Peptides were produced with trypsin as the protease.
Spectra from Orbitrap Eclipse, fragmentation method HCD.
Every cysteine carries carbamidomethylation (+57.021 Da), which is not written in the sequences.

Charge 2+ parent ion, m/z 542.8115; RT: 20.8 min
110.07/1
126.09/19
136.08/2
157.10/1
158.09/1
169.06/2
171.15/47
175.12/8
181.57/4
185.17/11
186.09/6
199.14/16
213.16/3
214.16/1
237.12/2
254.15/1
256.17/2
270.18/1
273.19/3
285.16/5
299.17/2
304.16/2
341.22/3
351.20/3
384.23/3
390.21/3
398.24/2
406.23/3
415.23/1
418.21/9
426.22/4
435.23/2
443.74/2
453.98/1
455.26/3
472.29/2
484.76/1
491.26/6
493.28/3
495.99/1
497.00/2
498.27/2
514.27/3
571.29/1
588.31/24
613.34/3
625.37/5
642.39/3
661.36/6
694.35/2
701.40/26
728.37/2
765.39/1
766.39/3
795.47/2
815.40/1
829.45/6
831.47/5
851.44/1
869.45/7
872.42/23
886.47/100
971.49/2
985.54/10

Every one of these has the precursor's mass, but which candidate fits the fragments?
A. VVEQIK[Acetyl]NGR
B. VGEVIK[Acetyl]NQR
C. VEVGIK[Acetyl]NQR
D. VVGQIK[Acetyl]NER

Candidate D. Matched b and y ions: 6 for A, 4 for B, 3 for C and 15 for D.

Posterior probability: 99%
Fragment ions: 126.09 is imm K(ac)-NH3, 157.10 is VG internal, 158.09 is y1-NH3, 171.15 is a2, 175.12 is y1, 186.09 is GQ internal, 199.14 is b2, 256.17 is b3, 285.16 is K[Acetyl]N internal, 299.17 is GQI internal, 304.16 is y2, 351.20 is y5++, 384.23 is b4, 398.24 is IK[Acetyl]N internal, 406.23 is y6-H2O++, 415.23 is y6++, 418.21 is y3, 435.23 is y7-NH3++, 443.74 is y7++, 484.76 is y8-NH3++, 493.28 is y8++, 571.29 is y4-NH3, 588.31 is y4, 701.40 is y5, 829.45 is y6, 869.45 is y7-NH3, 886.47 is y7, 985.54 is y8
Looks chimeric with: LVGSDVGQGPR (2+, m/z 542.79): 213.16 is b2, 270.18 is b3, 514.27 is y5, 613.34 is y6, 728.37 is y7, 815.40 is y8, 872.42 is y9, 971.49 is y10